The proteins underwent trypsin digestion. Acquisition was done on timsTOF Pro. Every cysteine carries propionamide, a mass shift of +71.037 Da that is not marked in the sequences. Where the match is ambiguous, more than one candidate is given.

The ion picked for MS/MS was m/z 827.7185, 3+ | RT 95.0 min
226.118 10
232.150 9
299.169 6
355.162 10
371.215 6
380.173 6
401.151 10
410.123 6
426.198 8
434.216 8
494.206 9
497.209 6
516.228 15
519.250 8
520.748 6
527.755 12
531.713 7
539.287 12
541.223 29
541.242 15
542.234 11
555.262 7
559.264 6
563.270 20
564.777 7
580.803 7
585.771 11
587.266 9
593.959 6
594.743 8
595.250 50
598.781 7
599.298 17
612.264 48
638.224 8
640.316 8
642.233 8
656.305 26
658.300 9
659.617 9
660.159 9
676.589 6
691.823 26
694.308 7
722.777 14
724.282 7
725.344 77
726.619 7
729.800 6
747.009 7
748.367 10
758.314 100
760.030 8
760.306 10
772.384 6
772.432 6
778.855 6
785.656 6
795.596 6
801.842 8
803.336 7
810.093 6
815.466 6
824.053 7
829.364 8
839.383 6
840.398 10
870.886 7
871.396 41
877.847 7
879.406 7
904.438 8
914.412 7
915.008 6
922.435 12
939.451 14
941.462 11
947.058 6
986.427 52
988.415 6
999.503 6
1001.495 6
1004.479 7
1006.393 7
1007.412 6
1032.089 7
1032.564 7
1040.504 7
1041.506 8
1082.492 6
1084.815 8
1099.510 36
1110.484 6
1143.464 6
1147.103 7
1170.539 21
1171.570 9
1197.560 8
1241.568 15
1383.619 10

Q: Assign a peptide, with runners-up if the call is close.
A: ADPQEAINCLNAAIDIYTDM[Oxidation]GR [confident, 99%]

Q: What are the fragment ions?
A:
y6	758.314
b7	725.344
y8	986.427
y5	595.250
b6	612.264
y7	871.396
y9	1099.510
b5	541.223
y10	1170.539
y11	1241.568
y9-H2O++	541.242
y10++	585.771
int. PQ	226.118
int. PQE	355.162
y4	494.206
int. PQEA	426.198
b8	839.383
y9-NH3	1082.492
int. AIN	299.169

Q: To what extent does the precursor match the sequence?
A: We calculate m/z 827.7177, so the error is +1.0 ppm.

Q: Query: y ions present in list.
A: y4, y5, y6, y7, y8, y9, y10 and y11.

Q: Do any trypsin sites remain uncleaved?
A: Missed cleavages: none.

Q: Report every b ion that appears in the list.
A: b5, b6, b7 and b8.